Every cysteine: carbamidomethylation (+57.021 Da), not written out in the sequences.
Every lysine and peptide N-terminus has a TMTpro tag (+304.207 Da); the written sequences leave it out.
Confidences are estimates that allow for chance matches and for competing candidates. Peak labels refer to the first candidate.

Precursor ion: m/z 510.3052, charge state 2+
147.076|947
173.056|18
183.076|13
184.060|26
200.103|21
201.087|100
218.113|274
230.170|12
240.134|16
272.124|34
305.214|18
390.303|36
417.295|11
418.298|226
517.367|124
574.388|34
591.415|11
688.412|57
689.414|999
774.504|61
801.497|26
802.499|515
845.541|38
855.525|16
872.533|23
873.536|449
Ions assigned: [(147.076, "y1"), (218.113, "y2"), (418.298, "b1"), (517.367, "b2"), (574.388, "b3"), (689.414, "b4"), (802.499, "b5"), (873.536, "b6"), (200.103, "y2-H2O"), (201.087, "y2-NH3"), (855.525, "b6-H2O"), (390.303, "a1"), (774.504, "a5"), (845.541, "a6"), (173.056, "internal GD"), (272.124, "internal VGD"), (305.214, "intact tag")]
Candidate sequences:
  IVGDLAQ | secure
Elemental formula: C39[13C]7H79N9[15N]2O14 | Monoisotopic mass: 1018.5984 Da | Precursor mass error: -2.5 ppm | Intensity explained: 95% | Bond coverage: 6 of 6 | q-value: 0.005 | Observed mass: 1018.596 Da | Termini: one end was not made by the enzyme

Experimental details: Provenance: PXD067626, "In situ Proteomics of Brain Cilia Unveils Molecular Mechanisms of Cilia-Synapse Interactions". The sample was sourced from Mus musculus. Experimental condition: extract: streptavidin-enriched biotinylated proteins. Protease for the digest: trypsin. Fragmentation used: HCD.